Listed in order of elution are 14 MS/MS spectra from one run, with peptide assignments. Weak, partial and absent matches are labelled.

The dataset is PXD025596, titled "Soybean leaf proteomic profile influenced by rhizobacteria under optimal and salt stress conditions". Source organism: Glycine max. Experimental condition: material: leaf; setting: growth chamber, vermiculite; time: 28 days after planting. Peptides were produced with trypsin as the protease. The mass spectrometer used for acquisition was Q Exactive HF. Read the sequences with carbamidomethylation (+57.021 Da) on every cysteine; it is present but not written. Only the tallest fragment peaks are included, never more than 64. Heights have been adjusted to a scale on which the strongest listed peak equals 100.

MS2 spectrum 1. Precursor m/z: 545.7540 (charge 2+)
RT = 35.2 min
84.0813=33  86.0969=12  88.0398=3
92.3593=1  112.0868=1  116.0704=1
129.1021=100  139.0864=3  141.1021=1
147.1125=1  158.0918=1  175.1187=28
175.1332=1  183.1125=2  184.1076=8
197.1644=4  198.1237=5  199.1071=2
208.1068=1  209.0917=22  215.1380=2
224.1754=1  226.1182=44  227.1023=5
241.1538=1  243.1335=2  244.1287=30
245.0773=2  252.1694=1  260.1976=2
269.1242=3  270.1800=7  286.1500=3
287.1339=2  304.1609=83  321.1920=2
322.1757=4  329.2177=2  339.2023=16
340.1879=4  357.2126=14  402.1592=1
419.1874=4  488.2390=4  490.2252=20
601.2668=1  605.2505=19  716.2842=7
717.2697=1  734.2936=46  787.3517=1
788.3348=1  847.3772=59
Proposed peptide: DKLEDADER [0.99]
Precursor mass error: -0.4 ppm; Matched intensity: 72%; Bonds covered: 8 of 8; Observed mass: 1089.493 Da
Fragment matches: 304.1609 y2; 847.3772 y7; 734.2936 y6; 226.1182 b2-H2O; 84.0813 Imm-K-NH3; 244.1287 b2; 175.1187 y1; 490.2252 y4; 605.2505 y5; 339.2023 b3-H2O; 357.2126 b3; 86.0969 Imm-L/I; 716.2842 y6-H2O; 227.1023 b2-NH3; 488.2390 y8++; 340.1879 b3-NH3; 419.1874 y3; 286.1500 y2-H2O; 88.0398 a1; 215.1380 internal LE-CO; 243.1335 internal LE; 329.2177 a3; 287.1339 y2-NH3; 245.0773 internal ED; 717.2697 y6-NH3; 402.1592 y3-NH3; 787.3517 b7; 112.0868 Imm-R-NH3; 158.0918 y1-NH3

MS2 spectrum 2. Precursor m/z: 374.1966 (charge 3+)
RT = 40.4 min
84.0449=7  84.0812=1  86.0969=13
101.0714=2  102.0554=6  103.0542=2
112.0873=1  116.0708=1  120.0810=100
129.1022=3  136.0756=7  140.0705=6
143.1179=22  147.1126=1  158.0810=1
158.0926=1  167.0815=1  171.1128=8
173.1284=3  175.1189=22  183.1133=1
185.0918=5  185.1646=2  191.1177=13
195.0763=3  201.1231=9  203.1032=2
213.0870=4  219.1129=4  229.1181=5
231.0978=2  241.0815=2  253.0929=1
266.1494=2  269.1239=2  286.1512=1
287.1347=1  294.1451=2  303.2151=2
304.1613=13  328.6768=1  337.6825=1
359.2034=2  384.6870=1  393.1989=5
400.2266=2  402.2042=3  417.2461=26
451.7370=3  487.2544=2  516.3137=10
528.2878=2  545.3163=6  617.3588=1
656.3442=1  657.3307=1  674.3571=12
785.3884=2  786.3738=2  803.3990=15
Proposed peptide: FAVEEQNKR [0.99]
Precursor mass error: +0.6 ppm; Matched intensity: 68%; Bonds covered: 7 of 8; Observed mass: 1119.568 Da
Fragment matches: 120.0810 Imm-F; 143.1179 internal AV-CO; 175.1189 y1; 803.3990 y6; 191.1177 a2; 674.3571 y5; 201.1231 internal VE-CO; 171.1128 internal AV; 84.0449 Imm-E-H2O; 545.3163 y4; 102.0554 Imm-E; 229.1181 internal VE; 393.1989 y6-H2O++; 219.1129 b2; 402.2042 y6++; 451.7370 y7++; 303.2151 y2; 101.0714 Imm-Q; 785.3884 y6-H2O; 400.2266 y3-NH3; 786.3738 y6-NH3; 528.2878 y4-NH3; 487.2544 y8++; 112.0873 Imm-R-NH3; 84.0812 Imm-K-NH3; 328.6768 y5-H2O++; 657.3307 y5-NH3; 656.3442 y5-H2O; 337.6825 y5++; 158.0926 y1-NH3

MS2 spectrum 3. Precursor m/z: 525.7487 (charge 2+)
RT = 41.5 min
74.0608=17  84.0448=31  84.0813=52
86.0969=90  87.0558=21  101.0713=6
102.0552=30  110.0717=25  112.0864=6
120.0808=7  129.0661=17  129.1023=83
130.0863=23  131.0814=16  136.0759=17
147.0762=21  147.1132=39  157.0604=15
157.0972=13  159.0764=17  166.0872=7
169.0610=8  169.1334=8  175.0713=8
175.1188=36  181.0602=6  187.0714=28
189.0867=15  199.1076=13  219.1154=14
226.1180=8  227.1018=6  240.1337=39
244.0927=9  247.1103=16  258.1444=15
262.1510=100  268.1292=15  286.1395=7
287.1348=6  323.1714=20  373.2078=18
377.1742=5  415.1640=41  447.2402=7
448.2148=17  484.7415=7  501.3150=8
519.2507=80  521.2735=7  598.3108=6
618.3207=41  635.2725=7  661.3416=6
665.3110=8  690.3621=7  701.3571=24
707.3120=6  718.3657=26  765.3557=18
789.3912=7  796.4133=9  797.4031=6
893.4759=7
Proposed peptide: EGVM(+15.99)VAADSR [0.99]
Precursor mass error: +1.6 ppm; Matched intensity: 40%; Bonds covered: 8 of 9; Observed mass: 1049.483 Da
Fragment matches: 262.1510 y2; 519.2507 y5; 415.1640 b4-H2O; 618.3207 y6; 175.1188 y1; 84.0448 Imm-E-H2O; 102.0552 a1; 187.0714 b2; 701.3571 y7-CH4SO; 765.3557 y7; 159.0764 a2; 448.2148 y4; 268.1292 b3-H2O; 258.1444 a3; 169.0610 b2-H2O; 286.1395 b3; 112.0864 Imm-R-NH3; 377.1742 y3

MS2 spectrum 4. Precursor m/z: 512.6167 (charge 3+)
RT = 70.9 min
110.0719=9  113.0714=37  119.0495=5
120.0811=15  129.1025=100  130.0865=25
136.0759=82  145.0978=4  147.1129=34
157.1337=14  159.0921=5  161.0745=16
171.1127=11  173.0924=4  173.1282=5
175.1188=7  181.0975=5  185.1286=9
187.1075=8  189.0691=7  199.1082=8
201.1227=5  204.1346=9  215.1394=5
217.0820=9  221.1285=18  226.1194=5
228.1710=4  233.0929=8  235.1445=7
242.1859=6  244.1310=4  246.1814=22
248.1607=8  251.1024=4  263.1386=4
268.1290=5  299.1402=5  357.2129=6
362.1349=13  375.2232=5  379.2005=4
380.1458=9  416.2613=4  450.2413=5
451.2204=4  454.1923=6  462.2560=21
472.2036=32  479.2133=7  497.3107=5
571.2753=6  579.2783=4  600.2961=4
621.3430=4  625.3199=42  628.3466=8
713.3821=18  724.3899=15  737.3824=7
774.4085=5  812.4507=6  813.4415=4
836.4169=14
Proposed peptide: LKPTSADVVYSEVK [0.99]
Precursor mass error: +2.6 ppm; Matched intensity: 57%; Bonds covered: 8 of 13; Observed mass: 1534.828 Da
Fragment matches: 129.1025 y1-H2O; 136.0759 Imm-Y; 625.3199 y5; 147.1129 y1; 472.2036 internal PTSAD; 130.0865 y1-NH3; 246.1814 y2; 462.2560 y4; 713.3821 b7; 724.3899 y6; 362.1349 internal YSE-H2O; 380.1458 internal YSE; 479.2133 internal VYSE; 357.2129 y3-H2O; 812.4507 b8; 242.1859 b2; 571.2753 internal PTSADV; 375.2232 y3; 228.1710 y2-H2O

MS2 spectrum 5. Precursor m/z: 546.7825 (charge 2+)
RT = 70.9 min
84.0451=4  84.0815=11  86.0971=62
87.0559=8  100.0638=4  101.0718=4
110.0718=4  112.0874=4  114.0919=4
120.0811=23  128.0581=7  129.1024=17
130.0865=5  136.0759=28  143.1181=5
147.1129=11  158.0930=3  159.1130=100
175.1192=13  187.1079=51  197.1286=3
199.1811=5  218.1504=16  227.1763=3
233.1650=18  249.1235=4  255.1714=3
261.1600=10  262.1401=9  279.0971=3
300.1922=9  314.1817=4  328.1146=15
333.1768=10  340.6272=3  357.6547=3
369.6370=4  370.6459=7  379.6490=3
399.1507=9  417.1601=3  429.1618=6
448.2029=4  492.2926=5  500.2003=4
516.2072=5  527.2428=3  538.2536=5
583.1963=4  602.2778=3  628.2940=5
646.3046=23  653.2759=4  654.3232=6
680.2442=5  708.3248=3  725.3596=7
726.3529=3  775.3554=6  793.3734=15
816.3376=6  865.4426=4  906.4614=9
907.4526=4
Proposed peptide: SVLFTPDDAK [0.99]
Precursor mass error: +0.5 ppm; Matched intensity: 67%; Bonds covered: 7 of 9; From protein: Acid beta-fructofuranosidase (LOC100799487, I1MUX8); Location: 355-364; Observed mass: 1091.550 Da
Fragment matches: 159.1130 a2; 86.0971 Imm-L/I; 187.1079 b2; 646.3046 y6; 120.0811 Imm-F; 233.1650 internal LF-CO; 129.1024 y1-H2O; 218.1504 y2; 793.3734 y7; 328.1146 internal PDD; 84.0815 Imm-K-NH3; 147.1129 y1; 333.1768 y3; 261.1600 internal LF; 399.1507 internal PDDA; 906.4614 y8; 300.1922 b3; 775.3554 y7-H2O; 429.1618 internal TPDD; 130.0865 y1-NH3; 628.2940 y6-H2O; 249.1235 internal FT; 448.2029 y4; 527.2428 y5-H2O

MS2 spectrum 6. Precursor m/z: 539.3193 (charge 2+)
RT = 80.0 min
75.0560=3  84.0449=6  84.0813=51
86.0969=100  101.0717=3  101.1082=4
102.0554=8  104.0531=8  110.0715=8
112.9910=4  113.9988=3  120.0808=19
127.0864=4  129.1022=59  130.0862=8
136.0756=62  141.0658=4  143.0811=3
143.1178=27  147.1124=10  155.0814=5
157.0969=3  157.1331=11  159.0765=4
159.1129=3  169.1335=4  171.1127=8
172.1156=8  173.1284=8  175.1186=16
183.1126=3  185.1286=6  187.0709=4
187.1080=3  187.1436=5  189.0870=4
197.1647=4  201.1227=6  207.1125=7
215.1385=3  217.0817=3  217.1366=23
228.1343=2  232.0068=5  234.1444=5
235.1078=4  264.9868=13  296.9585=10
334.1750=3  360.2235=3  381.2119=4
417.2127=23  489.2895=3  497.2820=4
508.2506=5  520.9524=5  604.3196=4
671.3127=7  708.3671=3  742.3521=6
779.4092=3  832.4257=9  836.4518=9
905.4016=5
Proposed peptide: KIGVALDFSK [0.90]
Precursor mass error: +1.0 ppm; Matched intensity: 40%; Bonds covered: 4 of 9; From protein: UspA domain-containing protein (LOC100499728, C6SVX3); Location: 6-15; Observed mass: 1076.624 Da
Fragment matches: 86.0969 Imm-L/I; 129.1022 y1-H2O; 84.0813 Imm-K-NH3; 120.0808 Imm-F; 147.1124 y1; 836.4518 y8; 130.0862 y1-NH3; 234.1444 y2; 381.2119 y3; 101.1082 a1; 228.1343 internal GVA

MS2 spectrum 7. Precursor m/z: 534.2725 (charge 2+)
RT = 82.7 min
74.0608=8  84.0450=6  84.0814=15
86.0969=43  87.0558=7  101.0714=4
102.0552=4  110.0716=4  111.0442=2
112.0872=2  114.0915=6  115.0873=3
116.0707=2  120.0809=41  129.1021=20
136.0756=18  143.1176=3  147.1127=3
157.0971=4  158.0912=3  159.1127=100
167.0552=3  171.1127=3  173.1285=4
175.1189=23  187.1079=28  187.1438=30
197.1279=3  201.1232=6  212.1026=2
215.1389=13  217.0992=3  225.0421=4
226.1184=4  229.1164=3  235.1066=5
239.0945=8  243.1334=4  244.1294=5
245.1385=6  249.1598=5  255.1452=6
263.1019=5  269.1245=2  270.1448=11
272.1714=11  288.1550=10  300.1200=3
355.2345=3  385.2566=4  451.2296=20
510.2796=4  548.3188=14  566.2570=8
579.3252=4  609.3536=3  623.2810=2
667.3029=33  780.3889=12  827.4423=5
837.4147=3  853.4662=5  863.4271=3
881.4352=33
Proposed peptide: SVTLTDFER [0.99]
Precursor mass error: +0.9 ppm; Matched intensity: 69%; Bonds covered: 6 of 8; From protein: Obg-like ATPase 1 (LOC100500688, K7L8F3); Location: 234-242; Observed mass: 1066.530 Da
Fragment matches: 159.1127 a2; 86.0969 Imm-L/I; 120.0809 Imm-F; 667.3029 y5; 881.4352 y7; 187.1438 internal TL-CO; 187.1079 b2; 175.1189 y1; 451.2296 y3; 215.1389 internal TL; 780.3889 y6; 270.1448 b3-H2O; 288.1550 b3; 74.0608 Imm-T; 566.2570 y4; 201.1232 internal VT; 84.0450 Imm-E-H2O; 235.1066 internal DF-CO; 263.1019 internal DF; 102.0552 Imm-E; 173.1285 internal VT-CO; 158.0912 y1-NH3; 863.4271 y7-H2O; 197.1279 internal TL-H2O; 112.0872 Imm-R-NH3

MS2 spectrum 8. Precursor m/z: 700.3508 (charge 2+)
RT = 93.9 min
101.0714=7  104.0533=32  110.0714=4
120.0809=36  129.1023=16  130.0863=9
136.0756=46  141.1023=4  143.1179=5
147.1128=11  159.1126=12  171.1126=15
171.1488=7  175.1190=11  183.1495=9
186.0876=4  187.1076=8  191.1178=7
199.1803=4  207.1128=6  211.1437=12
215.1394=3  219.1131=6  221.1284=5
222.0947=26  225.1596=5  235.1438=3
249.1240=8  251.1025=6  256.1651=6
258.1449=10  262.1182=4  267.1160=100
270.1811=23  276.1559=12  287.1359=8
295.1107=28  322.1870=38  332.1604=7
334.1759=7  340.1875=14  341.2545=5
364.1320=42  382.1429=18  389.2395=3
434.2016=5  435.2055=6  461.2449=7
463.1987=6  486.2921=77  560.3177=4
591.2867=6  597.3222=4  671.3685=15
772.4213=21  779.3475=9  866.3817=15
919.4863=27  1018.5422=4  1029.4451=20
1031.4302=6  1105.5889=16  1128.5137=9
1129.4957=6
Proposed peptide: MYSVFTGQPLEK [0.99]
Precursor mass error: +1.2 ppm; Matched intensity: 69%; Bonds covered: 9 of 11; Observed mass: 1398.687 Da
Fragment matches: 267.1160 a2; 486.2921 y4; 136.0756 Imm-Y; 364.1320 b3-H2O; 120.0809 Imm-F; 104.0533 Imm-M; 295.1107 b2; 919.4863 y8; 772.4213 y7; 382.1429 b3; 129.1023 y1-H2O; 1105.5889 y10; 671.3685 y6; 340.1875 internal PLE; 159.1126 internal SV-CO; 276.1559 y2; 211.1437 internal PL; 147.1128 y1; 258.1449 y2-H2O; 183.1495 internal PL-CO; 130.0863 y1-NH3; 287.1359 internal TGQ; 187.1076 internal SV; 249.1240 internal FT; 101.0714 Imm-Q; 334.1759 internal SVF; 251.1025 internal YS; 463.1987 b4-H2O; 434.2016 internal FTGQ; 221.1284 internal FT-CO; 597.3222 y5-NH3; 186.0876 internal GQ; 389.2395 y3

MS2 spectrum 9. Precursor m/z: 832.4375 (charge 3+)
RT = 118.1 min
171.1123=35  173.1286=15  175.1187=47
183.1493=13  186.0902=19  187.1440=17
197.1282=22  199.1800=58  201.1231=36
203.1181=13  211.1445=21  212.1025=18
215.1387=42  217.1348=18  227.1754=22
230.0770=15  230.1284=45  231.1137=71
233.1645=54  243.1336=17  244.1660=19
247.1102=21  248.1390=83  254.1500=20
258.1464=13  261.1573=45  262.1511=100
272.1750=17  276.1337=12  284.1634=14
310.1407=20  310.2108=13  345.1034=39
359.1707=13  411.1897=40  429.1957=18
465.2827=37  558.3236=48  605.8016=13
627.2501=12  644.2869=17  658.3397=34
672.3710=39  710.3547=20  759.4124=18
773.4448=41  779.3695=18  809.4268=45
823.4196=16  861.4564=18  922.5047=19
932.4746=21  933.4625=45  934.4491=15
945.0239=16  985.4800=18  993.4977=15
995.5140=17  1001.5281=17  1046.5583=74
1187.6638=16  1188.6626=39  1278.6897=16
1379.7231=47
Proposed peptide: QFPTETIWITNEIIHNPTVNK [0.45]; or QFPTETIWLTNEIIHNPTVNK [0.45]
The I/L forms fit the peaks equally well.
Observed mass: 2494.291 Da
Fragment matches for the leading candidate: 248.1390 a2; 558.3236 y5; 1379.7231 y12; 261.1573 y2; 809.4268 y7; 672.3710 y6; 922.5047 y8; 429.1957 internal PTET; 985.4800 b8-H2O; 1278.6897 y11; 276.1337 b2

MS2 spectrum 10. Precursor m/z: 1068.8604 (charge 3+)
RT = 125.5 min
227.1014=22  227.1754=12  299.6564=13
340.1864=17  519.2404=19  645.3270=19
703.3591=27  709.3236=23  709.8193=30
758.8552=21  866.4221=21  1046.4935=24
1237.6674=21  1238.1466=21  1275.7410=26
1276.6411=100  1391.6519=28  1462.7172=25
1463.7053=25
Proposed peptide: NQEPHTNGPVLDDVLLADPEIAYAIENEK [0.90]
Precursor mass error: -0.9 ppm; Matched intensity: 74%; Bonds covered: 8 of 28; From protein: glutamate synthase (ferredoxin) (LOC548016, I1N8S9); Location: 1338-1366; Observed mass: 3203.559 Da
Fragment matches: 1276.6411 y11; 709.8193 b13++ isotope; 1391.6519 y12; 703.3591 y6; 1462.7172 y13; 709.3236 b13++; 227.1014 internal EP; 866.4221 y7; 758.8552 b14++; 519.2404 y4; 645.3270 internal PEIAYA; 340.1864 internal PEI; 227.1754 internal LL

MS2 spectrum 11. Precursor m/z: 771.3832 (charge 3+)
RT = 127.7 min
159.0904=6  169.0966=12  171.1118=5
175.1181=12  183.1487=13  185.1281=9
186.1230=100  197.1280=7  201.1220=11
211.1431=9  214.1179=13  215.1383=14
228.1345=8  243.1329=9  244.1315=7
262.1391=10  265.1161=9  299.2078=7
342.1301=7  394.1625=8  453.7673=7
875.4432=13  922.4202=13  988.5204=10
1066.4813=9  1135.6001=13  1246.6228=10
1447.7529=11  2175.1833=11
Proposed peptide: NVEETYEALQFLENELKDK [0.90]
Precursor mass error: +2.5 ppm; Matched intensity: 63%; Bonds covered: 6 of 18; Observed mass: 2311.128 Da
Fragment matches: 186.1230 a2; 215.1383 internal LE-CO; 214.1179 b2; 1135.6001 y9; 875.4432 y7; 1447.7529 y12; 262.1391 y2; 1246.6228 y10-NH3; 988.5204 y8; 265.1161 internal TY; 243.1329 internal LE; 185.1281 internal AL; 394.1625 internal ETY; 244.1315 y2-H2O

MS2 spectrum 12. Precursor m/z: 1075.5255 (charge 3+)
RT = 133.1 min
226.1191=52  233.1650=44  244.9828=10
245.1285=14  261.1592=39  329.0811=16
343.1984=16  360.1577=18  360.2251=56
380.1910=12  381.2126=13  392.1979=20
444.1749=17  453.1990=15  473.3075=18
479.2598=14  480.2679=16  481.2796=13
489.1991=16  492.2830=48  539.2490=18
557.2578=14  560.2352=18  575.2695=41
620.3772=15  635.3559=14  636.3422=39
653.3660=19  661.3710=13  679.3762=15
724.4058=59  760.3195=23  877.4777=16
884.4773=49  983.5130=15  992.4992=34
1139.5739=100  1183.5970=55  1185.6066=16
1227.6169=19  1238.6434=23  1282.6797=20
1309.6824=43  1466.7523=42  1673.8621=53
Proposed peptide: ASSSELPLVGNTAPDFEAEAVFDQEFINVK [0.90]
Precursor mass error: -0.4 ppm; Matched intensity: 42%; Bonds covered: 11 of 29; Observed mass: 3223.555 Da
Fragment matches: 1139.5739 y9; 360.2251 y3; 884.4773 b9; 1309.6824 y11; 575.2695 b6; 992.4992 y8; 1238.6434 y10; 1227.6169 b13; 473.3075 y4; 560.2352 internal PDFEA; 360.1577 internal PDF; 444.1749 b5-H2O; 489.1991 internal PDFE; 343.1984 y3-NH3; 877.4777 y7; 620.3772 y5; 557.2578 b6-H2O; 481.2796 internal PLVGN

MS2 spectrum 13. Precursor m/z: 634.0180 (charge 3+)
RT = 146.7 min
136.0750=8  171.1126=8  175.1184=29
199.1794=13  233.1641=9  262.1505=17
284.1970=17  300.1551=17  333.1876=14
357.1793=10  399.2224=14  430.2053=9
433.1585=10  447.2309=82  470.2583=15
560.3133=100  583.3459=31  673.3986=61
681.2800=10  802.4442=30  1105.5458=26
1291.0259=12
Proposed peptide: LGLIDAIVSSEELLNASR [0.99]
Precursor mass error: +0.5 ppm; Matched intensity: 89%; Bonds covered: 11 of 17; From protein: Uncharacterized protein (LOC100798079, I1L4J2); Location: 177-194; Observed mass: 1899.032 Da
Fragment matches: 560.3133 y5; 447.2309 y4; 673.3986 y6; 583.3459 b6; 802.4442 y7; 175.1184 y1; 1105.5458 y10; 262.1505 y2; 300.1551 internal IDA; 284.1970 b3; 470.2583 internal ELLN; 333.1876 y3; 399.2224 internal GLID; 433.1585 internal SSEE; 430.2053 y4-NH3; 171.1126 b2

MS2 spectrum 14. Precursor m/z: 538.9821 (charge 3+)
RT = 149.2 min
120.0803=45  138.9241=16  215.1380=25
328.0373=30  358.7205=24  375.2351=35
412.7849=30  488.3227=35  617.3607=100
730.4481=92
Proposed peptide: ETLIDLTVIEILSR [0.90]
Precursor mass error: +0.3 ppm; Matched intensity: 66%; Bonds covered: 4 of 13; Observed mass: 1613.924 Da
Fragment matches: 617.3607 y5; 730.4481 y6; 488.3227 y4; 375.2351 y3; 215.1380 internal TL